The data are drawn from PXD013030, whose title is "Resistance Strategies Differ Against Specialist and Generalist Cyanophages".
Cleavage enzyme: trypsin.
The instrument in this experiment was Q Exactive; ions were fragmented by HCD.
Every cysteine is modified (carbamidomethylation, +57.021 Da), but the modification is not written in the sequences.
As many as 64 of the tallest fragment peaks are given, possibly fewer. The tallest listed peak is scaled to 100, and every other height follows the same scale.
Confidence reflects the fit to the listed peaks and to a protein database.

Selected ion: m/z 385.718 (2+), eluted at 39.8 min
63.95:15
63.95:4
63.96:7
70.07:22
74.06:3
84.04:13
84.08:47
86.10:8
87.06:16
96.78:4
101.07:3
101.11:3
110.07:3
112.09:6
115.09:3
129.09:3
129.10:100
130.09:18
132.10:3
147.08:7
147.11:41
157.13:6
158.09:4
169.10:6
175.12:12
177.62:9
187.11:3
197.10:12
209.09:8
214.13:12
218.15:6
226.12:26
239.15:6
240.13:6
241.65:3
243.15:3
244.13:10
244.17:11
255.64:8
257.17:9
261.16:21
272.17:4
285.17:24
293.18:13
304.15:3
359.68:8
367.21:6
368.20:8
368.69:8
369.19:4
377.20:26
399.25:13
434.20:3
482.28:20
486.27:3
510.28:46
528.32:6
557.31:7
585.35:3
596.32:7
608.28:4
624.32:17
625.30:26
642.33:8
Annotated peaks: y1 +K = 147.11, y2 +N = 261.16, y4 +PQ = 486.27, y5 +A = 557.31, b2 +GR = 214.13, b3 +A = 285.17, b5 +PQ = 510.28, b5^2 = 255.64, b6 +N = 624.32, y1-H2O = 129.10, y1-NH3 = 130.09, y2-H2O = 243.15, y2-NH3 = 244.13, b2-NH3 = 197.10, b6-NH3^2 = 304.15, a3 = 257.17, a5 = 482.28, precursor-NH3^2 = 377.20, imm P = 70.07, imm Q-NH3 = 84.04, imm K-NH3 = 84.08, imm N = 87.06, imm Q = 101.07, imm K = 101.11, imm R-NH3 = 112.09
Possible identities:
- GRAPQNK: more likely than not
Observed mass: 769.421 Da